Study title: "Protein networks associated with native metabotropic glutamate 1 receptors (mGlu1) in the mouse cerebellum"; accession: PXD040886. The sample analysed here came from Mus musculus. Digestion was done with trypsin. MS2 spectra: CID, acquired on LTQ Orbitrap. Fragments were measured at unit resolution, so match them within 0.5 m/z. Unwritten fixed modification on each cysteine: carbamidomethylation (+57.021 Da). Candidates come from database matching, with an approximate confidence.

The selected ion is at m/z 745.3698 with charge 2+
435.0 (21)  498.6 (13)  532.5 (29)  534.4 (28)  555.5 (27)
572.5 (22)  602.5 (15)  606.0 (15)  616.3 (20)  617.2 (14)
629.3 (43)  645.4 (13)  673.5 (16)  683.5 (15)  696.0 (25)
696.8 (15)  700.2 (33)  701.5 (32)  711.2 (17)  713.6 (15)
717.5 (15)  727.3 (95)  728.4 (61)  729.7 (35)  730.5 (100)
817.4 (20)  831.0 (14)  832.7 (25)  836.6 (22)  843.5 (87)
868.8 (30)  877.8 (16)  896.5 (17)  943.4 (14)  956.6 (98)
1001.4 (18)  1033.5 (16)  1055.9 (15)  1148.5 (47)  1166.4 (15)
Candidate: M[+15.9949]DGDVIIGALFSVH, confident, 99%
PTMs: oxidation on M1; Calculated mass: 1488.7283 Da; Mass error: -2.2 ppm; Explained intensity: 43%; Bonds covered: 8 of 13; Protein's organism: Mus musculus; Observed mass: 1488.725 Da; Peptide ends: one end was not made by the enzyme; Order not shown by the fragments: M1-D4, S12-H14
What each peak is: 730.5 -> y7, 956.6 -> y9, 843.5 -> y8, 1148.5 -> b11, 629.3 -> b6-H2O, 534.4 -> b5, 435.0 -> b4, 817.4 -> b8, 1001.4 -> b10, 673.5 -> y6, 602.5 -> y5, 1055.9 -> y10